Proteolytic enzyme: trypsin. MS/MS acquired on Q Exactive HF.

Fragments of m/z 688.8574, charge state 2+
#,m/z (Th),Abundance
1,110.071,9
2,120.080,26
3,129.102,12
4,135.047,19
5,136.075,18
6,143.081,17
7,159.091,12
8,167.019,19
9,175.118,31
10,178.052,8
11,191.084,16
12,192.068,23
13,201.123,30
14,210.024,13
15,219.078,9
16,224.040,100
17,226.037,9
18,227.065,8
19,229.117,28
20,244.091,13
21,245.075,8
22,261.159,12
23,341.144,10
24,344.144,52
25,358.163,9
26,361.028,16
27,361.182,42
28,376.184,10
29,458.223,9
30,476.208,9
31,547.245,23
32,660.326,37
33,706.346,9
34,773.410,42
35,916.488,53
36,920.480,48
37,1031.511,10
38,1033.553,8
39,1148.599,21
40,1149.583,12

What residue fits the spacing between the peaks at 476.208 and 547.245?
Spacing 71.037 -> alanine (A), residue mass 71.037.

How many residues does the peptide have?
The peptide has 12 residues.

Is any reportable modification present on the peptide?
No modification to report.

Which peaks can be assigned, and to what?
175.118 → y1
361.182 → y3
476.208 → y4
547.245 → y5
660.326 → y6
773.410 → y7
920.480 → y8
1033.553 → y9
1148.599 → y10
229.117 → b2
344.144 → b3
201.123 → a2
227.065 → int ED-H2O
244.091 → int ADG
245.075 → int ED
261.159 → int LF
376.184 → int DLF
120.080 → immonium F

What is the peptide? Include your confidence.
VEDLFILADGER
Chance of being right: 99%
Other contenders: nothing close

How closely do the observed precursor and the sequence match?
m/z calculated: 688.8564. Resulting error: +1.4 ppm.

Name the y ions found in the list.
y1, y3, y4, y5, y6, y7, y8, y9 and y10.

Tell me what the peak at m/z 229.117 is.
It is b2 at m/z 229.117: the first 2 residues (VE), charge 1+.